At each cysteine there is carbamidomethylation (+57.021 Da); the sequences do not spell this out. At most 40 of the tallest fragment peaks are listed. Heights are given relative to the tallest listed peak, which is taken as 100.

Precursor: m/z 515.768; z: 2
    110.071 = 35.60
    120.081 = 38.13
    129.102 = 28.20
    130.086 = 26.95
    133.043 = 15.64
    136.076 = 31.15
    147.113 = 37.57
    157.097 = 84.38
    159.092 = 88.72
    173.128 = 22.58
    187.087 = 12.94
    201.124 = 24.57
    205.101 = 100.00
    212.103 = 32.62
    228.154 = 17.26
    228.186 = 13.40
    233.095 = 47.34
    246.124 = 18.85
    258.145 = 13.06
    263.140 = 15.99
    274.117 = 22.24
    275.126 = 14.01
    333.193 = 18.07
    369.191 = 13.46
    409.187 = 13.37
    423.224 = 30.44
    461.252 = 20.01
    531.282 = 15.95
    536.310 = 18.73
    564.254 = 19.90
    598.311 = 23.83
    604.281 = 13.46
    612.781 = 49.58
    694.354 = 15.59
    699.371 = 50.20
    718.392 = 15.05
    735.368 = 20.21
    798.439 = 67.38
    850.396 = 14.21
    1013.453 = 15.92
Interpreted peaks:
120.081 imm. F
129.102 y1-H2O
130.086 y1-NH3
136.076 imm. Y
147.113 y1
205.101 a2
233.095 b2
258.145 y2-H2O
423.224 y3
536.310 y4
699.371 y5
798.439 y6
What it could be:
  TMVYLFEK [99%]
PTMs: none
Chemical formula: C49H75N9O13S
Bonds covered: 5 of 7
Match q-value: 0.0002
Protein: Signal recognition particle receptor subunit alpha (SRPRA, F7D2J2)
Species: Equus caballus
Observed mass: 1029.521 Da
Residues the ladder does not order: T1-M2, F6-E7
Probably co-isolated: ISWCSVTPNYDHHGAWK (4+, m/z 515.24): b2 201.124, y2 333.193, y4 461.252, y5 598.311, y6 735.368, y7 850.396, y8 1013.453

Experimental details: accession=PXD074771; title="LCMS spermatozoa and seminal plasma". Sample origin: Equus caballus. Sample conditions: material: seminal plasma. Enzyme: trypsin. Run on Q Exactive HF, fragmented with HCD.